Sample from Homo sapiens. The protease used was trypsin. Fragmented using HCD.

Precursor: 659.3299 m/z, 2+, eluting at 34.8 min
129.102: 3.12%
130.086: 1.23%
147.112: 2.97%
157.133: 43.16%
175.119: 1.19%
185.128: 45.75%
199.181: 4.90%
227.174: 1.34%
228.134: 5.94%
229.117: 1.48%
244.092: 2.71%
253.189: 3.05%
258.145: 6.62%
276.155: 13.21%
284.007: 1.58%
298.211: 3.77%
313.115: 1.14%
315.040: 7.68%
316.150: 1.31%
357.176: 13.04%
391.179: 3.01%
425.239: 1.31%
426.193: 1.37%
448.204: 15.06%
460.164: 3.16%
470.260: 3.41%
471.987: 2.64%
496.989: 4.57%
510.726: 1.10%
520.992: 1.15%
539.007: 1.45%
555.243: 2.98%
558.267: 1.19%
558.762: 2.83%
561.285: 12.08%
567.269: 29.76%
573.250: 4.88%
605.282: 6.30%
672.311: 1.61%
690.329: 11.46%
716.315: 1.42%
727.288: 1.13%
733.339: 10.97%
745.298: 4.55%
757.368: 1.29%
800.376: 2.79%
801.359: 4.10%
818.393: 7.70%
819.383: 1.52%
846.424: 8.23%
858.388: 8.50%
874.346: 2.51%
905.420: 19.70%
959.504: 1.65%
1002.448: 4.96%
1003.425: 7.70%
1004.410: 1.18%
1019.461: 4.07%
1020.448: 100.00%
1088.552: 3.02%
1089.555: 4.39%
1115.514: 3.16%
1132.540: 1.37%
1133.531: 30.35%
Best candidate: ALIN[+0.9840]SQELGDEK (prob. 99%)
Mass error: -0.6 ppm
Source protein: Inhibitor of growth protein 2 (ING2, Q9H160)
Fragment matches: 129.102 y1-H2O; 130.086 y1-NH3; 147.112 y1; 157.133 a2; 185.128 b2; 199.181 internal LI-CO; 227.174 internal LI; 229.117 internal IN[+0.9840]; 258.145 y2-H2O; 276.155 y2; 298.211 b3; 316.150 internal IN[+0.9840]S; 391.179 y3; 448.204 y4; 460.164 internal N[+0.9840]SQE; 510.726 y9++; 558.267 y10-H2O++; 561.285 y5; 567.269 y10++; 690.329 y6; 757.368 b7; 800.376 y7-H2O; 801.359 y7-NH3; 818.393 y7; 905.420 y8; 1003.425 y9-NH3; 1020.448 y9; 1115.514 y10-H2O; 1133.531 y10
Likely also present: INELIQGNMQR, charge 2, m/z 658.34; its peaks: 175.119 y1; 228.134 b2; 357.176 b3; 470.260 b4; 605.282 y5; 733.339 y6; 846.424 y7; 959.504 y8; 1088.552 y9